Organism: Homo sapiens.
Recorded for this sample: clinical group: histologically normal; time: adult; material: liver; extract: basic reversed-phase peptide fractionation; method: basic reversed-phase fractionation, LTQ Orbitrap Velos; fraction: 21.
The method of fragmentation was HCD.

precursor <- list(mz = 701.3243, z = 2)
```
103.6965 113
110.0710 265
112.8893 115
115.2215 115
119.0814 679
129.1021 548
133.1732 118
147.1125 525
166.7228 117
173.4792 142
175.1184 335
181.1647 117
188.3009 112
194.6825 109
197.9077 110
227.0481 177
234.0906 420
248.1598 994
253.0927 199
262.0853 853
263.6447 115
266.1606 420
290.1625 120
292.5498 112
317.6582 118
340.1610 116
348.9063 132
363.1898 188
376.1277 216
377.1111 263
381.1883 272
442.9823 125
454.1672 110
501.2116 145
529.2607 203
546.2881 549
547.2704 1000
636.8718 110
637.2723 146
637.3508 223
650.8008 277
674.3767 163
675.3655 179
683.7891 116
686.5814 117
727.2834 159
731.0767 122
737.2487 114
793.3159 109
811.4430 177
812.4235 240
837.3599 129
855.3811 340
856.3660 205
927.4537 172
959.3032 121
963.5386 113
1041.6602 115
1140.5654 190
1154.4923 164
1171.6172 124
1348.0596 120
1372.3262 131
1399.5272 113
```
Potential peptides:
- TC[Carbamidomethyl]NVDHKPSN[Deamidated]TK [high, 99%]
PTMs: carbamidomethylation on C2 and deamidation on N10 | Elemental formula: C56H92N18O22S | Theoretical neutral mass: 1400.6354 Da | Precursor mass error: -1.0 ppm | Explained intensity: 54% | Bonds covered: 10 of 11 | Observed mass: 1400.634 Da
Peak labels:
* 547.27 = y5
* 248.16 = y2
* 262.09 = b2
* 129.10 = y1-H2O
* 147.11 = y1
* 266.16 = internal HK
* 234.09 = a2
* 855.38 = b7
* 650.80 = y11²⁺
* 381.19 = internal DHK
* 110.07 = imm H
* 812.42 = y7
* 376.13 = b3
* 529.26 = y5-H2O
* 253.09 = internal DH
* 1140.57 = y10
* 363.19 = y3
* 675.37 = y6
* 927.45 = y8
* 1154.49 = b10
* 727.28 = b6
* 837.36 = b7-H2O